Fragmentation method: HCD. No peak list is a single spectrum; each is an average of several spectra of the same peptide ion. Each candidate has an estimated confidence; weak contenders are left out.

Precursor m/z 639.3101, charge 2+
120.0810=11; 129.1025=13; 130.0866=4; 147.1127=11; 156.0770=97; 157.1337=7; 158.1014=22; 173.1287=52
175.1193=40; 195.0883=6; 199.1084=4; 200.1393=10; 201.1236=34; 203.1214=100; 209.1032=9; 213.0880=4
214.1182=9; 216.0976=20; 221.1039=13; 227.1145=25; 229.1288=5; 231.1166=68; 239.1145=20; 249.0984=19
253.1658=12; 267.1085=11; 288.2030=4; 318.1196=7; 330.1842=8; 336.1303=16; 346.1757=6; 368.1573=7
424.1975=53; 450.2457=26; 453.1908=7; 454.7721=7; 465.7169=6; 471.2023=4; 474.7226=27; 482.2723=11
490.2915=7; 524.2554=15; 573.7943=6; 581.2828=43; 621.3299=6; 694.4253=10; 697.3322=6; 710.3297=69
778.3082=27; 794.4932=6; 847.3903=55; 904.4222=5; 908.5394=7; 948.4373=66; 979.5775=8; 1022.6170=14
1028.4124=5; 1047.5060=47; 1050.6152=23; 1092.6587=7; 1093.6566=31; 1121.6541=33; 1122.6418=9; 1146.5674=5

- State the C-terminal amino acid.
  R, arginine.

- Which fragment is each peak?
  175.1193: y1 +R | 450.2457: y4 +GFA | 581.2828: y5 +M | 710.3297: y6 +E | 847.3903: y7 +H | 424.1975: y7++ | 948.4373: y8 +T | 474.7226: y8++ | 1047.5060: y9 +V | 524.2554: y9++ | 1146.5674: y10 +V | 573.7943: y10++ | 231.1166: b2 +MV | 330.1842: b3 +V | 697.3322: b6 +THE | 229.1288: y2-NH3 | 465.7169: y8-H2O++ | 203.1214: a2 | 173.1287: internal-VT-CO | 201.1236: internal-VT | 221.1039: internal-TH-H2O | 239.1145: internal-TH | 249.0984: internal-HE-H2O | 267.1085: internal-HE | 368.1573: internal-THE | 120.0810: Imm-F

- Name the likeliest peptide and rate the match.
  MVVTHEMGFAR (99%)

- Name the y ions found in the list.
  y1, y4, y5, y6, y7, y8, y9 and y10.

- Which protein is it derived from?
  Glutamate/aspartate import ATP-binding protein GltL (gltL, P0AAG3), residues 190 to 200.

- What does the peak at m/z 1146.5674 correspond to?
  The ion observed at m/z 1146.5674 is y10. It represents the last 10 residues (VVTHEMGFAR), charge 1+.

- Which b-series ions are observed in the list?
  b2, b3 and b6.